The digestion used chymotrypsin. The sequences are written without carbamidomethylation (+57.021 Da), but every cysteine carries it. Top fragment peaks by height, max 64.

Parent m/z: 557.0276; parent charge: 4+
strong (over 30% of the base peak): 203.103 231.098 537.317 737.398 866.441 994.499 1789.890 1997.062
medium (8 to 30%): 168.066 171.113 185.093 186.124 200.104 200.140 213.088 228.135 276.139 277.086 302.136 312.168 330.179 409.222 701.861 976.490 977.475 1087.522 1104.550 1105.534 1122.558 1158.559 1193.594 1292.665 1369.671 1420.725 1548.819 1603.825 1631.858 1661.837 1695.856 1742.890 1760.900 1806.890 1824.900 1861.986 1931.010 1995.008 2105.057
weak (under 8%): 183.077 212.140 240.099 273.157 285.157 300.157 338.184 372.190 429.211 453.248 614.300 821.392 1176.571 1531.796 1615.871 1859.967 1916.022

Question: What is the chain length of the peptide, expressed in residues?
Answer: It contains 19 residues.

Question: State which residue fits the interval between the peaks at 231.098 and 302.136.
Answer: The observed gap, 71.038, agrees with the residue mass of alanine (A), 71.037.

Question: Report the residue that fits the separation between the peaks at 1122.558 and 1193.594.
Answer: With a residue mass of 71.037, alanine (A) matches the gap of 71.036.

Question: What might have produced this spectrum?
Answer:
1. TEAVEM(+15.99)KQVAQQEAEKARY (confidence 0.99)

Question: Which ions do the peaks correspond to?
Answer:
171.113,internal-AV
200.104,internal-AQ
200.140,internal-KA
203.103,a2
213.088,b2-H2O
228.135,internal-QV
231.098,b2
276.139,internal-M(+15.99)K
277.086,internal-EM(+15.99)
300.157,internal-EAV
302.136,b3
338.184,y2
409.222,y3
537.317,y4
701.861,y12-H2O^2
737.398,y6
866.441,y7
976.490,y8-H2O
977.475,y8-NH3
994.499,y8
1104.550,y9-H2O
1105.534,y9-NH3
1122.558,y9
1176.571,y10-NH3
1193.594,y10
1292.665,y11
1420.725,y12
1531.796,y13-NH3
1548.819,y13
1631.858,y14-CH4SO
1695.856,y14
1760.900,y15-CH4SO
1806.890,y15-H2O
1824.900,y15
1859.967,y16-CH4SO
1931.010,y17-CH4SO
1995.008,y17

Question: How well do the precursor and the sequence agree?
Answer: +0.9 ppm, based on a calculated m/z of 557.0271.

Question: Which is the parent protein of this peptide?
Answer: Mitochondrial prohibitin complex protein 1 (phb-1, Q9BKU4), residues 183 to 201.

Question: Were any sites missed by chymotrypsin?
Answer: The peptide contains none.

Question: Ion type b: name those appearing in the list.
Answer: b2 and b3.